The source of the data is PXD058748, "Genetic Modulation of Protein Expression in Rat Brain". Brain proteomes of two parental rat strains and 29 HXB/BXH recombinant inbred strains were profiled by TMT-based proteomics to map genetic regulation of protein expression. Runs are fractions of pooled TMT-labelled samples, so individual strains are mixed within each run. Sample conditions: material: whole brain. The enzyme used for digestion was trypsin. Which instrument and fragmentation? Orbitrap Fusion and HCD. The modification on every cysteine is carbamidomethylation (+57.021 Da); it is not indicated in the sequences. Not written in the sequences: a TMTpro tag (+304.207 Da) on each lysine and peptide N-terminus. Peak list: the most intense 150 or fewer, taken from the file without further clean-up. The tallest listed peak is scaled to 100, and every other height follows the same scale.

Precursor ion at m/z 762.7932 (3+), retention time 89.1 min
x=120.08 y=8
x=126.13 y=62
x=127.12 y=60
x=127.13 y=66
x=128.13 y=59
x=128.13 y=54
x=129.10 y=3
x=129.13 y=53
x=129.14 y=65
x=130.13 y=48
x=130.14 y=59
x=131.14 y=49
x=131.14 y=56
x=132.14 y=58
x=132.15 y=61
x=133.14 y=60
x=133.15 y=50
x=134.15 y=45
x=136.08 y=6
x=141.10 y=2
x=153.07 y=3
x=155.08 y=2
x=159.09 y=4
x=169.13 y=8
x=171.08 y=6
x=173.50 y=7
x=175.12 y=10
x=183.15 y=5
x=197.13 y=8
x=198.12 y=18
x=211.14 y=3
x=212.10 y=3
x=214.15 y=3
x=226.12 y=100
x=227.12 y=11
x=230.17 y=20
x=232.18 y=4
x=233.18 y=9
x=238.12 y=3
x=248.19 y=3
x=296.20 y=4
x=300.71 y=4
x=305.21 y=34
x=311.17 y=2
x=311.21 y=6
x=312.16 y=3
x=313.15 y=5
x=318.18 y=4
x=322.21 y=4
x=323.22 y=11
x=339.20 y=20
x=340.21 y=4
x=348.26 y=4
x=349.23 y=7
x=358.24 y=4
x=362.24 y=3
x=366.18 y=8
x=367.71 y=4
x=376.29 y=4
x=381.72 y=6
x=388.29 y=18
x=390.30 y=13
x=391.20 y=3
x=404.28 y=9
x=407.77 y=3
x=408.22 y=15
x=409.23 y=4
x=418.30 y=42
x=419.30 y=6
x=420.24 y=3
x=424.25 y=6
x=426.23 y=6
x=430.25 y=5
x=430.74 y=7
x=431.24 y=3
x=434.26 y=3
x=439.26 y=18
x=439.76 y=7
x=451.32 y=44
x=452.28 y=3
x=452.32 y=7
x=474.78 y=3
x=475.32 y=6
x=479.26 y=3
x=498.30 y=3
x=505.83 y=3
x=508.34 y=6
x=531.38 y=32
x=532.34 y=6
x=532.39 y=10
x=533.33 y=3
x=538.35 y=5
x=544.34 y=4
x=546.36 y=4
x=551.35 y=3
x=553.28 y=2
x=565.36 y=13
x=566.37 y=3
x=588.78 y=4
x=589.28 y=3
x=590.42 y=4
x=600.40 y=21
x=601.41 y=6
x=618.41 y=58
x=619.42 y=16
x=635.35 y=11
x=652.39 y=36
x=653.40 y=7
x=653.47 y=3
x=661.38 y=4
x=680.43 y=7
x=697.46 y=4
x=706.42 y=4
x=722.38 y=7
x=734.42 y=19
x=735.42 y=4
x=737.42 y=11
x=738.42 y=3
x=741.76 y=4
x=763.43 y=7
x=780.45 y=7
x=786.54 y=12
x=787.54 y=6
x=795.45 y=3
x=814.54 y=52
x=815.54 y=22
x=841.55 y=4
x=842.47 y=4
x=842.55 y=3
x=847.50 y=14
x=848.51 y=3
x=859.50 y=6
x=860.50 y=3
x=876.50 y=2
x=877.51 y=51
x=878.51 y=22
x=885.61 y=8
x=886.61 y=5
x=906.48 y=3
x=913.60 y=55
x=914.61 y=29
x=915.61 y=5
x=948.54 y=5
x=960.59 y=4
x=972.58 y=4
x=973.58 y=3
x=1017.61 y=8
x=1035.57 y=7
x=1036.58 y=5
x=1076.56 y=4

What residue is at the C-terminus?
K, lysine.

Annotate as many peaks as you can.
226.12 [internal PQ]; 127.13 [tag reporter]; 129.14 [tag reporter]; 126.13 [tag reporter]; 132.15 [tag reporter]; 127.12 [tag reporter]; 133.14 [tag reporter]; 130.14 [tag reporter]; 128.13 [tag reporter]; 132.14 [tag reporter]; 618.41 [b(3)]; 131.14 [tag reporter]; 913.60 [b(6)]; 128.13 [tag reporter]; 129.13 [tag reporter]; 814.54 [b(5)]; 877.51 [y(5)]; 133.15 [tag reporter]; 131.14 [tag reporter]; 130.13 [tag reporter]; 134.15 [tag reporter]; 451.32 [y(1)]; 418.30 [b(1)]; 652.39 [y(3)]; 305.21 [intact tag]; 531.38 [b(2)]; 914.61 [b(6) M+1]; 815.54 [b(5) M+1]; 878.51 [y(5) M+1]; 600.40 [b(3)-H2O]; 339.20 [internal PQI]; 198.12 [internal PQ-CO]; 439.26 [y(5)²⁺]; 619.42 [b(3) M+1]; 390.30 [a(1)]; 565.36 [y(2)]; 786.54 [a(5)]; 227.12 [internal PQ M+1]; 532.39 [b(2) M+1]; 885.61 [a(6)]; 169.13 [internal PV-CO]; 197.13 [internal PV]; 653.40 [y(3) M+1]; 780.45 [y(4)]; 439.76 [y(5)²⁺ M+1]; 430.74 [y(5)-NH3²⁺]; 452.32 [y(1) M+1]; 1035.57 [y(7)]; 419.30 [b(1) M+1]; 601.41 [b(3)-H2O M+1]; 381.72 [y(4)-H2O²⁺]; 424.25 [internal VVPQ]; 426.23 [internal PQIS]; 787.54 [a(5) M+1]; 859.50 [y(5)-H2O]; 915.61 [b(6) M+2]; 1036.58 [y(7) M+1]; 430.25 [y(5)-H2O²⁺]; 886.61 [a(6) M+1]; 313.15 [internal PQS]; 948.54 [y(6)]; 296.20 [internal PVV]; 697.46 [b(4)-H2O]; 340.21 [internal PQI M+1]; 590.42 [a(3)]; 860.50 [y(5)-H2O M+1]; 474.78 [y(6)²⁺]; 566.37 [y(2) M+1]; 431.24 [y(5)-NH3²⁺ M+1]

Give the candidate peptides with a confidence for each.
1) LLSPVVPQISAPQSNK, secure

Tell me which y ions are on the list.
y1, y2, y3, y4, y5, y6 and y7.

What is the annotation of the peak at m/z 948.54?
Peak m/z 948.54 -> y(6): the last 6 residues (APQSNK), charge 1+.